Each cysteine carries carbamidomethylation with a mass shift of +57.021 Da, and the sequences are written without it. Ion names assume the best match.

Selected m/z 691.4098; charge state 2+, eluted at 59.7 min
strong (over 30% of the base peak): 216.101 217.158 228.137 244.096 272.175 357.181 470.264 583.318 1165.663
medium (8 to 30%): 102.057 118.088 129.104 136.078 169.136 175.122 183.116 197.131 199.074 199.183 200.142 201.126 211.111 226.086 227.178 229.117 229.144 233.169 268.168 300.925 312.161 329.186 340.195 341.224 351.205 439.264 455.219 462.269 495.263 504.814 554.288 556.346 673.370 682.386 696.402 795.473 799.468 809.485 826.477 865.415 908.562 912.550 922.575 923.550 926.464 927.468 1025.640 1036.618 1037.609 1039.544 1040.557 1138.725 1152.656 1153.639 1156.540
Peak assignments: 118.088 = y1, 217.158 = y2, 556.346 = y5, 799.468 = y7, 912.550 = y8, 1025.640 = y9, 1138.725 = y10, 244.096 = b2, 357.181 = b3, 470.264 = b4, 826.477 = b7, 462.269 = b8²⁺, 1036.618 = b9, 1165.663 = b10, 504.814 = y9-NH3²⁺, 226.086 = b2-H2O, 216.101 = a2, 329.186 = a3, 199.183 = int. LL-CO, 227.178 = int. LL, 439.264 = int. PLEV, 455.219 = int. DPLE, 102.057 = imm(E)
Ranked matches:
#1 NELLLKDPLEVV - near certain, 99%
Chemical formula: C63H108N14O20; Theoretical neutral mass: 1380.7864 Da; Precursor error: +13.5 ppm; Cleavages seen: 9 of 11; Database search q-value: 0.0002; Observed mass: 1380.805 Da; Stretches of unproven order: N1-E2, K6-D7

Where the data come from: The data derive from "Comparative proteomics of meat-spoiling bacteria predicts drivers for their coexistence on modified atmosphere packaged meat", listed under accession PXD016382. Protein digestion was performed with trypsin. Instrument = Q Exactive HF-X; fragmentation = HCD.